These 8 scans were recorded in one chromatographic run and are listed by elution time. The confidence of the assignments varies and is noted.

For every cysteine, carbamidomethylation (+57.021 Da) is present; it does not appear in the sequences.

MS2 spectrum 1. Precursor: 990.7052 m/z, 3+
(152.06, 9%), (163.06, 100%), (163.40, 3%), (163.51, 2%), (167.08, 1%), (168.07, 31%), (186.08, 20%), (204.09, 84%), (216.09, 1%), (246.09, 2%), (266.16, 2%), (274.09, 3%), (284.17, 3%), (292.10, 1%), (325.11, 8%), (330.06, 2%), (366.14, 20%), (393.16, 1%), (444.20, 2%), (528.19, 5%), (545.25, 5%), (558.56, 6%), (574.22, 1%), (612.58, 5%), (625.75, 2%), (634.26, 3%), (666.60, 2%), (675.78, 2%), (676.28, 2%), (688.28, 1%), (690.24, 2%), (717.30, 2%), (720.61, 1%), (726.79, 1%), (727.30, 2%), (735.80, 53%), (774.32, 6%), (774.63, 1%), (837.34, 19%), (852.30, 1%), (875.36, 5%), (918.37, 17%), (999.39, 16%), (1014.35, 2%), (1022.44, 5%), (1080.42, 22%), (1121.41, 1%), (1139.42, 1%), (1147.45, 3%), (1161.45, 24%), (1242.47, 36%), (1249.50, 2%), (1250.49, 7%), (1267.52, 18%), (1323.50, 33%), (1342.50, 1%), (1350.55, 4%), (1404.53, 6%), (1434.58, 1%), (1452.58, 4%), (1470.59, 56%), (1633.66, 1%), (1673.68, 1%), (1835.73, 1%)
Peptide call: MNFTGGDTCHK carrying about 1703 Da of N-glycan of unsettled composition
Estimated confidence: very likely
Peak identities:
(152.06, 9%) = none, (163.06, 100%) = none, (163.40, 3%) = none, (163.51, 2%) = none, (167.08, 1%) = none, (168.07, 31%) = ox HexNAc-2H2O, (186.08, 20%) = ox HexNAc-H2O, (204.09, 84%) = ox HexNAc, (216.09, 1%) = none, (246.09, 2%) = b2+, (266.16, 2%) = y2-H2O+, (274.09, 3%) = none, (284.17, 3%) = y2+, (292.10, 1%) = none, (325.11, 8%) = none, (330.06, 2%) = none, (366.14, 20%) = ox HexHexNAc, (393.16, 1%) = b3+, (444.20, 2%) = y3+, (528.19, 5%) = ox Hex2HexNAc, (545.25, 5%) = y4+, (558.56, 6%) = Y2+++, (574.22, 1%) = none, (612.58, 5%) = Y3+++, (625.75, 2%) = none, (634.26, 3%) = Y0++, (666.60, 2%) = Y4+++, (675.78, 2%) = none, (676.28, 2%) = none, (688.28, 1%) = none, (690.24, 2%) = none, (717.30, 2%) = y6+, (720.61, 1%) = Y5+++, (726.79, 1%) = none, (727.30, 2%) = none, (735.80, 53%) = Y1++, (774.32, 6%) = y7+, (774.63, 1%) = none, (837.34, 19%) = Y2++, (852.30, 1%) = none, (875.36, 5%) = y8+, (918.37, 17%) = Y3++, (999.39, 16%) = Y4++, (1014.35, 2%) = none, (1022.44, 5%) = y9+, (1080.42, 22%) = Y5++, (1121.41, 1%) = b10+, (1139.42, 1%) = none, (1147.45, 3%) = none, (1161.45, 24%) = none, (1242.47, 36%) = none, (1249.50, 2%) = none, (1250.49, 7%) = none, (1267.52, 18%) = Y0+, (1323.50, 33%) = none, (1342.50, 1%) = none, (1350.55, 4%) = none, (1404.53, 6%) = none, (1434.58, 1%) = none, (1452.58, 4%) = none, (1470.59, 56%) = Y1+, (1633.66, 1%) = none, (1673.68, 1%) = Y2+, (1835.73, 1%) = Y3+

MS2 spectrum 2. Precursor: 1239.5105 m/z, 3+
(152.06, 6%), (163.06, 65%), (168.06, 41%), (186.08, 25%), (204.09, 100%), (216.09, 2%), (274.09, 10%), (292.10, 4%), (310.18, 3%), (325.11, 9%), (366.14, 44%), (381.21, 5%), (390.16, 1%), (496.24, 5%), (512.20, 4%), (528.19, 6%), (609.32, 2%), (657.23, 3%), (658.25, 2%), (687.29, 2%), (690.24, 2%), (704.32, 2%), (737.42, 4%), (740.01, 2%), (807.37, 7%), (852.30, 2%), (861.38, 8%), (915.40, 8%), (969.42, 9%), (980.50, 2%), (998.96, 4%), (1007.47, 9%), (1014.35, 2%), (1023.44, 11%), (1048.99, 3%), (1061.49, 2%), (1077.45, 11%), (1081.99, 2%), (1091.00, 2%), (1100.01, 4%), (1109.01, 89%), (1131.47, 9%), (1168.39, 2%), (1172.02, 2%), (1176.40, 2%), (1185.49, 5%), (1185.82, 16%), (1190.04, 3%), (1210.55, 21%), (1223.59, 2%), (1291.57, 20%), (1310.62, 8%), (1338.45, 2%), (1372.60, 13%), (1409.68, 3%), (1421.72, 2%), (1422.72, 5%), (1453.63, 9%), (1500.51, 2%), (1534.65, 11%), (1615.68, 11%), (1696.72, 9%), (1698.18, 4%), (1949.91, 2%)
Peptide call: TSNSSQVSNEQDKIDAYK carrying about 1703 Da of N-glycan of unsettled composition
Estimated confidence: very likely
Peak identities:
(152.06, 6%) = none, (163.06, 65%) = none, (168.06, 41%) = ox HexNAc-2H2O, (186.08, 25%) = ox HexNAc-H2O, (204.09, 100%) = ox HexNAc, (216.09, 2%) = none, (274.09, 10%) = none, (292.10, 4%) = none, (310.18, 3%) = y2+, (325.11, 9%) = none, (366.14, 44%) = ox HexHexNAc, (381.21, 5%) = y3+, (390.16, 1%) = b4+, (496.24, 5%) = y4+, (512.20, 4%) = none, (528.19, 6%) = ox Hex2HexNAc, (609.32, 2%) = y5+, (657.23, 3%) = none, (658.25, 2%) = none, (687.29, 2%) = b7-NH3+, (690.24, 2%) = none, (704.32, 2%) = b7+, (737.42, 4%) = y6+, (740.01, 2%) = none, (807.37, 7%) = Y2+++, (852.30, 2%) = none, (861.38, 8%) = Y3+++, (915.40, 8%) = Y4+++, (969.42, 9%) = Y5+++, (980.50, 2%) = y8+, (998.96, 4%) = none, (1007.47, 9%) = Y0++, (1014.35, 2%) = none, (1023.44, 11%) = none, (1048.99, 3%) = none, (1061.49, 2%) = none, (1077.45, 11%) = none, (1081.99, 2%) = none, (1091.00, 2%) = none, (1100.01, 4%) = none, (1109.01, 89%) = Y1++, (1131.47, 9%) = none, (1168.39, 2%) = none, (1172.02, 2%) = none, (1176.40, 2%) = none, (1185.49, 5%) = none, (1185.82, 16%) = none, (1190.04, 3%) = none, (1210.55, 21%) = Y2++, (1223.59, 2%) = y10+, (1291.57, 20%) = Y3++, (1310.62, 8%) = y11+, (1338.45, 2%) = none, (1372.60, 13%) = Y4++, (1409.68, 3%) = y12+, (1421.72, 2%) = none, (1422.72, 5%) = none, (1453.63, 9%) = Y5++, (1500.51, 2%) = none, (1534.65, 11%) = none, (1615.68, 11%) = none, (1696.72, 9%) = none, (1698.18, 4%) = none, (1949.91, 2%) = none

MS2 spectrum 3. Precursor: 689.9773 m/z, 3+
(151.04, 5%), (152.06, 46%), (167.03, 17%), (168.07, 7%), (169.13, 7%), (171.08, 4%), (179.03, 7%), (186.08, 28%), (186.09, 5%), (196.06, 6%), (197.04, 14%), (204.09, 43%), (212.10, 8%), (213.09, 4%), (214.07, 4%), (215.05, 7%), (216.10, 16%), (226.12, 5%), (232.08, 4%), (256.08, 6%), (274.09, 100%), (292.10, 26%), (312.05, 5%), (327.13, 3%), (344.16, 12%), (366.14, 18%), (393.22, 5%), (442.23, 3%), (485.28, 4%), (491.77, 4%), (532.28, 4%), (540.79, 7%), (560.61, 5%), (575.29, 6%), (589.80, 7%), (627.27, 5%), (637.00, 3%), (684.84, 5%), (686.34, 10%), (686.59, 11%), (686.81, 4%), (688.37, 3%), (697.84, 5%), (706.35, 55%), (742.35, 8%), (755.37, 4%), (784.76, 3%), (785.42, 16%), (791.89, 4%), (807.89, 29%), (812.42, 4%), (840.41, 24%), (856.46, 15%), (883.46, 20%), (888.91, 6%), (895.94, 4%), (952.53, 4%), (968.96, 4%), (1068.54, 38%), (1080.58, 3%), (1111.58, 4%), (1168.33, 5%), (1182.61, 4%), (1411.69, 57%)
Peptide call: SQQPDAPLGTGANR and O-linked sugar of composition HexNAc1Hex1NeuAc1 (+656.228 Da), position not fixed by the fragments
Estimated confidence: very likely
Peak identities:
(151.04, 5%) = none, (152.06, 46%) = none, (167.03, 17%) = none, (168.07, 7%) = ox HexNAc-2H2O, (169.13, 7%) = none, (171.08, 4%) = none, (179.03, 7%) = none, (186.08, 28%) = ox HexNAc-H2O, (186.09, 5%) = internal-AN, (196.06, 6%) = none, (197.04, 14%) = none, (204.09, 43%) = ox HexNAc, (212.10, 8%) = none, (213.09, 4%) = internal-PD, (214.07, 4%) = none, (215.05, 7%) = none, (216.10, 16%) = b2+, (226.12, 5%) = internal-QP, (232.08, 4%) = none, (256.08, 6%) = none, (274.09, 100%) = ox NeuAc-H2O, (292.10, 26%) = ox NeuAc, (312.05, 5%) = none, (327.13, 3%) = b3-NH3+, (344.16, 12%) = b3+, (366.14, 18%) = ox HexHexNAc, (393.22, 5%) = y8++, (442.23, 3%) = none, (485.28, 4%) = none, (491.77, 4%) = none, (532.28, 4%) = none, (540.79, 7%) = none, (560.61, 5%) = none, (575.29, 6%) = y6+, (589.80, 7%) = y12-H2O++, (627.27, 5%) = b6+, (637.00, 3%) = none, (684.84, 5%) = none, (686.34, 10%) = none, (686.59, 11%) = none, (686.81, 4%) = none, (688.37, 3%) = y7+, (697.84, 5%) = none, (706.35, 55%) = Y0++, (742.35, 8%) = none, (755.37, 4%) = none, (784.76, 3%) = none, (785.42, 16%) = y8+, (791.89, 4%) = none, (807.89, 29%) = Y1++, (812.42, 4%) = none, (840.41, 24%) = none, (856.46, 15%) = y9+, (883.46, 20%) = none, (888.91, 6%) = none, (895.94, 4%) = none, (952.53, 4%) = none, (968.96, 4%) = none, (1068.54, 38%) = y11+, (1080.58, 3%) = none, (1111.58, 4%) = none, (1168.33, 5%) = none, (1182.61, 4%) = none, (1411.69, 57%) = Y0+

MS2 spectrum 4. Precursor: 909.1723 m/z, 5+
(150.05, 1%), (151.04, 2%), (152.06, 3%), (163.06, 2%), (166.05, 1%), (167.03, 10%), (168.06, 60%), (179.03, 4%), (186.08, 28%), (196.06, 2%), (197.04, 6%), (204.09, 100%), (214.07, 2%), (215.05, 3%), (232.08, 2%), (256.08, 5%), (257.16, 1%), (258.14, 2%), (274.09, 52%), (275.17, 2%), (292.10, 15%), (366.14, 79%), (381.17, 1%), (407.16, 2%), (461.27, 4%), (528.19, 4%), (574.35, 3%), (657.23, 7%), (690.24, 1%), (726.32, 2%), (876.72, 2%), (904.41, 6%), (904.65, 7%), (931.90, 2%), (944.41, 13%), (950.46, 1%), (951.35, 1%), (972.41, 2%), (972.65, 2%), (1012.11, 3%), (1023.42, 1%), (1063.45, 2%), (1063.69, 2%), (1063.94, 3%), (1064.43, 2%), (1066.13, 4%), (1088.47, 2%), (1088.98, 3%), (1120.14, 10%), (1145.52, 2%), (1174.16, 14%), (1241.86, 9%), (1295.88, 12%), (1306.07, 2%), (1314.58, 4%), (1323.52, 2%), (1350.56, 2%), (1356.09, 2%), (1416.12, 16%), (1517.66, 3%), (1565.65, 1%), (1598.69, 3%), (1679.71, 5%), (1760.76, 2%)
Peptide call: WGHSECGHKEDAAVN[Glycan:HexNAc4Hex5NeuAc1]CTDISVQK
Estimated confidence: very likely
Peak identities:
(150.05, 1%) = none, (151.04, 2%) = none, (152.06, 3%) = none, (163.06, 2%) = none, (166.05, 1%) = none, (167.03, 10%) = none, (168.06, 60%) = ox HexNAc-2H2O, (179.03, 4%) = none, (186.08, 28%) = ox HexNAc-H2O, (196.06, 2%) = none, (197.04, 6%) = none, (204.09, 100%) = ox HexNAc, (214.07, 2%) = none, (215.05, 3%) = none, (232.08, 2%) = none, (256.08, 5%) = none, (257.16, 1%) = y2-H2O+, (258.14, 2%) = y2-NH3+, (274.09, 52%) = ox NeuAc-H2O, (275.17, 2%) = y2+, (292.10, 15%) = ox NeuAc, (366.14, 79%) = ox HexHexNAc, (381.17, 1%) = b3+, (407.16, 2%) = none, (461.27, 4%) = y4+, (528.19, 4%) = ox Hex2HexNAc, (574.35, 3%) = y5+, (657.23, 7%) = ox HexHexNAcNeuAc, (690.24, 1%) = none, (726.32, 2%) = none, (876.72, 2%) = Y0+++, (904.41, 6%) = none, (904.65, 7%) = none, (931.90, 2%) = none, (944.41, 13%) = Y1+++, (950.46, 1%) = y8+, (951.35, 1%) = b8+, (972.41, 2%) = none, (972.65, 2%) = none, (1012.11, 3%) = Y2+++, (1023.42, 1%) = none, (1063.45, 2%) = none, (1063.69, 2%) = none, (1063.94, 3%) = none, (1064.43, 2%) = none, (1066.13, 4%) = Y3+++, (1088.47, 2%) = none, (1088.98, 3%) = none, (1120.14, 10%) = Y4+++, (1145.52, 2%) = none, (1174.16, 14%) = Y5+++, (1241.86, 9%) = none, (1295.88, 12%) = none, (1306.07, 2%) = none, (1314.58, 4%) = Y0++, (1323.52, 2%) = b11+, (1350.56, 2%) = none, (1356.09, 2%) = none, (1416.12, 16%) = Y1++, (1517.66, 3%) = Y2++, (1565.65, 1%) = none, (1598.69, 3%) = Y3++, (1679.71, 5%) = Y4++, (1760.76, 2%) = none

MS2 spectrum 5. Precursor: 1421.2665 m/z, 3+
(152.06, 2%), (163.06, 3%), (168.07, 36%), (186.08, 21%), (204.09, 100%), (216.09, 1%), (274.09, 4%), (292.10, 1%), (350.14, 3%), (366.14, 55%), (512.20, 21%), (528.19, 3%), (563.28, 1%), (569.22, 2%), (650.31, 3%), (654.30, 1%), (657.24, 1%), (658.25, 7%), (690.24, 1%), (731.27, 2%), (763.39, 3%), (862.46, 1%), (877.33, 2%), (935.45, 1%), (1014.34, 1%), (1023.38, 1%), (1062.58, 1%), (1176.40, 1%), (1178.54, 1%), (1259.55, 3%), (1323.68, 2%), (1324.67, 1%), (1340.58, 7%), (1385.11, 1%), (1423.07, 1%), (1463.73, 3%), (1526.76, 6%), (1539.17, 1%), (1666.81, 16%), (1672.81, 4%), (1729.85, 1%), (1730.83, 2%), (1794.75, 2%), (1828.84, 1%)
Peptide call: SENASLVLSSSNQK plus an N-glycan near 2798 Da; its composition is open
Estimated confidence: very likely
Peak identities:
(152.06, 2%) = none, (163.06, 3%) = none, (168.07, 36%) = ox HexNAc-2H2O, (186.08, 21%) = ox HexNAc-H2O, (204.09, 100%) = ox HexNAc, (216.09, 1%) = none, (274.09, 4%) = ox NeuAc-H2O, (292.10, 1%) = ox NeuAc, (350.14, 3%) = none, (366.14, 55%) = ox HexHexNAc, (512.20, 21%) = ox HexHexNAcFuc, (528.19, 3%) = ox Hex2HexNAc, (563.28, 1%) = y5+, (569.22, 2%) = none, (650.31, 3%) = y6+, (654.30, 1%) = none, (657.24, 1%) = ox HexHexNAcNeuAc, (658.25, 7%) = none, (690.24, 1%) = none, (731.27, 2%) = none, (763.39, 3%) = y7+, (862.46, 1%) = y8+, (877.33, 2%) = none, (935.45, 1%) = Y2++, (1014.34, 1%) = none, (1023.38, 1%) = none, (1062.58, 1%) = y10+, (1176.40, 1%) = none, (1178.54, 1%) = Y5++, (1259.55, 3%) = none, (1323.68, 2%) = none, (1324.67, 1%) = none, (1340.58, 7%) = none, (1385.11, 1%) = none, (1423.07, 1%) = none, (1463.73, 3%) = Y0+, (1526.76, 6%) = none, (1539.17, 1%) = none, (1666.81, 16%) = Y1+, (1672.81, 4%) = none, (1729.85, 1%) = none, (1730.83, 2%) = none, (1794.75, 2%) = none, (1828.84, 1%) = none

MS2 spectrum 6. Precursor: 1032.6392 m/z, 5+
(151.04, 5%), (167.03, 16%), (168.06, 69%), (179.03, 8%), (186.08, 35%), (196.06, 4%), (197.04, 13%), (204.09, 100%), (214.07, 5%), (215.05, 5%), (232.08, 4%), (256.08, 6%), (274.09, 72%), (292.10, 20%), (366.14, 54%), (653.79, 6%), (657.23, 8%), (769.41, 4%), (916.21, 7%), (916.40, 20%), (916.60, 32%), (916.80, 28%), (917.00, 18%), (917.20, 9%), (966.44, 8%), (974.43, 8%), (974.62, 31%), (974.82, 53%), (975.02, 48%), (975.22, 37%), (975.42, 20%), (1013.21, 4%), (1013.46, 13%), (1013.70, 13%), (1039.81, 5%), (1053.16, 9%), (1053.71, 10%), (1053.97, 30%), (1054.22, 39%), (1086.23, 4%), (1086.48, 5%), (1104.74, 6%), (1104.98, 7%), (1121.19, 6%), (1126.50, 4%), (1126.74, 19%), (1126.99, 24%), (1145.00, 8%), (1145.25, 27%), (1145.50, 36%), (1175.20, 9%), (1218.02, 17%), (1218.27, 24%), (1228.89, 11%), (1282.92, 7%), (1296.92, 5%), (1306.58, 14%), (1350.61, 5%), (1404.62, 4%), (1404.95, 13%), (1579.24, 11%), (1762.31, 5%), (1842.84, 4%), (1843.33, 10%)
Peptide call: no reliable match

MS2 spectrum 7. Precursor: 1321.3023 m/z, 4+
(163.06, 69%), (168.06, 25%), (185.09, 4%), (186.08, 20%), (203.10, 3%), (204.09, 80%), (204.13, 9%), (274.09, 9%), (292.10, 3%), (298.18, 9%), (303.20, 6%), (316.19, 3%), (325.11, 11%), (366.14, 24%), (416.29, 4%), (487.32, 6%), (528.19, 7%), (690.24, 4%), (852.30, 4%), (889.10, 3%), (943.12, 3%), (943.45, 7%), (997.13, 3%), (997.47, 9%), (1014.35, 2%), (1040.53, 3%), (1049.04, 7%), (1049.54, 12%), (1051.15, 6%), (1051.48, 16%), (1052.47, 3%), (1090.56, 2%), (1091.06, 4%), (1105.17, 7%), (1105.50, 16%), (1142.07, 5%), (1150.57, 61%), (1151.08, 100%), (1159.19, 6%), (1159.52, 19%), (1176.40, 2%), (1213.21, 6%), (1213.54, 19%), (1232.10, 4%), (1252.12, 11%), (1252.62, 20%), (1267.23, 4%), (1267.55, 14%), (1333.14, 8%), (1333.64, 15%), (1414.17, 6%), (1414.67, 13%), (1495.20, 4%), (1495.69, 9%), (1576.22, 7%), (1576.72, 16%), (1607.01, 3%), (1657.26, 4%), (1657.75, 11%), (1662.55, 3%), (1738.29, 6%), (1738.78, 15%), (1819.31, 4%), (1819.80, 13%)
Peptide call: TTLVDNNTWNNSHIALVGK with an N-glycan of composition HexNAc5Hex8NeuAc3 (+3185.106 Da) (unlocalised)
Estimated confidence: very likely
Peak identities:
(163.06, 69%) = none, (168.06, 25%) = ox HexNAc-2H2O, (185.09, 4%) = b2-H2O+, (186.08, 20%) = ox HexNAc-H2O, (203.10, 3%) = b2+, (204.09, 80%) = ox HexNAc, (204.13, 9%) = y2+, (274.09, 9%) = ox NeuAc-H2O, (292.10, 3%) = ox NeuAc, (298.18, 9%) = b3-H2O+, (303.20, 6%) = y3+, (316.19, 3%) = b3+, (325.11, 11%) = none, (366.14, 24%) = ox HexHexNAc, (416.29, 4%) = y4+, (487.32, 6%) = y5+, (528.19, 7%) = ox Hex2HexNAc, (690.24, 4%) = none, (852.30, 4%) = none, (889.10, 3%) = Y3+++, (943.12, 3%) = Y4+++, (943.45, 7%) = Y4+++ iso1, (997.13, 3%) = Y5+++, (997.47, 9%) = Y5+++ iso1, (1014.35, 2%) = none, (1040.53, 3%) = none, (1049.04, 7%) = Y0++, (1049.54, 12%) = Y0++ iso1, (1051.15, 6%) = none, (1051.48, 16%) = none, (1052.47, 3%) = none, (1090.56, 2%) = none, (1091.06, 4%) = none, (1105.17, 7%) = none, (1105.50, 16%) = none, (1142.07, 5%) = none, (1150.57, 61%) = Y1++, (1151.08, 100%) = Y1++ iso1, (1159.19, 6%) = none, (1159.52, 19%) = none, (1176.40, 2%) = none, (1213.21, 6%) = none, (1213.54, 19%) = none, (1232.10, 4%) = none, (1252.12, 11%) = Y2++, (1252.62, 20%) = Y2++ iso1, (1267.23, 4%) = none, (1267.55, 14%) = none, (1333.14, 8%) = Y3++, (1333.64, 15%) = Y3++ iso1, (1414.17, 6%) = Y4++, (1414.67, 13%) = Y4++ iso1, (1495.20, 4%) = Y5++, (1495.69, 9%) = Y5++ iso1, (1576.22, 7%) = none, (1576.72, 16%) = none, (1607.01, 3%) = none, (1657.26, 4%) = none, (1657.75, 11%) = none, (1662.55, 3%) = none, (1738.29, 6%) = none, (1738.78, 15%) = none, (1819.31, 4%) = none, (1819.80, 13%) = none

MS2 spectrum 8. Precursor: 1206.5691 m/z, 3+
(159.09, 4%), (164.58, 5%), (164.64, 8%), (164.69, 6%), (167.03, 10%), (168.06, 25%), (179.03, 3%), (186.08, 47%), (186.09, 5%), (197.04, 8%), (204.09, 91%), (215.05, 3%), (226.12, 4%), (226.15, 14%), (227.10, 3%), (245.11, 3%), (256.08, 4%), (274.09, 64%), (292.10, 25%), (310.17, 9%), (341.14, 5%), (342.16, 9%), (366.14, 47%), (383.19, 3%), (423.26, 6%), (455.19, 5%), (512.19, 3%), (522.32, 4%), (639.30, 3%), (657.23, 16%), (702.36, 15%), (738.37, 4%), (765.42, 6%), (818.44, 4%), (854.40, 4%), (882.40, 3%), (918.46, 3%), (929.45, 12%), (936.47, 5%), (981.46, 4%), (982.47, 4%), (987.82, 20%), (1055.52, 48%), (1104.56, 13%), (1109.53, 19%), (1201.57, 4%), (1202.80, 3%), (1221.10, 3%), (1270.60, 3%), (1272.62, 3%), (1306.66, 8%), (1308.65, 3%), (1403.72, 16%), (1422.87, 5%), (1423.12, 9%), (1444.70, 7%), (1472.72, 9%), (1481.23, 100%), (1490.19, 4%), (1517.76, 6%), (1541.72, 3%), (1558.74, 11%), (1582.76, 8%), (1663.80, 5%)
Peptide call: GQTPKPEPTPAPQDNPPVTEDGWVIYK with O-linked sugar of composition HexNAc1Hex1NeuAc1 (+656.228 Da) (unlocalised)
Estimated confidence: very likely
Peak identities:
(159.09, 4%) = Imm-W, (164.58, 5%) = none, (164.64, 8%) = none, (164.69, 6%) = none, (167.03, 10%) = none, (168.06, 25%) = ox HexNAc-2H2O, (179.03, 3%) = none, (186.08, 47%) = ox HexNAc-H2O, (186.09, 5%) = b2+, (197.04, 8%) = none, (204.09, 91%) = ox HexNAc, (215.05, 3%) = none, (226.12, 4%) = internal-PQ, (226.15, 14%) = internal-PK, (227.10, 3%) = internal-PE, (245.11, 3%) = none, (256.08, 4%) = none, (274.09, 64%) = ox NeuAc-H2O, (292.10, 25%) = ox NeuAc, (310.17, 9%) = y2+, (341.14, 5%) = internal-PQD, (342.16, 9%) = none, (366.14, 47%) = ox HexHexNAc, (383.19, 3%) = none, (423.26, 6%) = y3+, (455.19, 5%) = internal-PQDN, (512.19, 3%) = none, (522.32, 4%) = y4+, (639.30, 3%) = internal-PPVTED, (657.23, 16%) = ox HexHexNAcNeuAc, (702.36, 15%) = y12++, (738.37, 4%) = b7+, (765.42, 6%) = y6+, (818.44, 4%) = none, (854.40, 4%) = none, (882.40, 3%) = none, (918.46, 3%) = b9-H2O+, (929.45, 12%) = y16++, (936.47, 5%) = b9+, (981.46, 4%) = none, (982.47, 4%) = none, (987.82, 20%) = Y0+++, (1055.52, 48%) = none, (1104.56, 13%) = b11+, (1109.53, 19%) = none, (1201.57, 4%) = none, (1202.80, 3%) = none, (1221.10, 3%) = none, (1270.60, 3%) = none, (1272.62, 3%) = none, (1306.66, 8%) = y11+, (1308.65, 3%) = none, (1403.72, 16%) = y12+, (1422.87, 5%) = none, (1423.12, 9%) = none, (1444.70, 7%) = b14+, (1472.72, 9%) = none, (1481.23, 100%) = Y0++, (1490.19, 4%) = none, (1517.76, 6%) = y13+, (1541.72, 3%) = b15-NH3+, (1558.74, 11%) = b15+, (1582.76, 8%) = Y1++, (1663.80, 5%) = none

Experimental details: Protease for the digest: trypsin. Fragmentation type: HCD.